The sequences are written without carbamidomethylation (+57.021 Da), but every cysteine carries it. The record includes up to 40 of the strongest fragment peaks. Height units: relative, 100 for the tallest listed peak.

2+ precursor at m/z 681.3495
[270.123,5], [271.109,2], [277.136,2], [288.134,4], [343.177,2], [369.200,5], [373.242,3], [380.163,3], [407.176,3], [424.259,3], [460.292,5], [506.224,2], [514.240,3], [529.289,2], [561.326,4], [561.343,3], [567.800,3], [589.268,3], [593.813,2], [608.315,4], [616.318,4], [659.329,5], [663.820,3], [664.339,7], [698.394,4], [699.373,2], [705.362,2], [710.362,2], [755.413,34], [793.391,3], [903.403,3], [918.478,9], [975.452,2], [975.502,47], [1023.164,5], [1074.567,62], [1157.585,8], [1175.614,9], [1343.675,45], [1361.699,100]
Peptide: WTVGYGHTLTAR
Confidence in the match: 0.99
Other possibilities: none
Error: -3.2 ppm | Share of listed intensity explained: 66% | Backbone bonds with an ion: 7 of 11 | Source protein: Lysozyme (spmX, A0A0H3C9Y4) | Protein positions: 33-44 | Order taken from the database: H7-T8, L9-R12
Interpreted peaks:
mz,ion
1361.699,parent
1074.567,y10
975.502,y9
755.413,y7
1175.614,y11
918.478,y8
270.123,b2-H2O
460.292,y4
288.134,b2
698.394,y6

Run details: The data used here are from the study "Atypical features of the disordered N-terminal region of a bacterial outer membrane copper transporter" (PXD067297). Origin (species): Caulobacter vibrioides NA1000. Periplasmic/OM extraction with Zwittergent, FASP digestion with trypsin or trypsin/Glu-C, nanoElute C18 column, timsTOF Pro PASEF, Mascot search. Recorded for this sample: strain: NA1000; medium: PYE. Cleavage enzyme: trypsin. The instrument used was timsTOF Pro.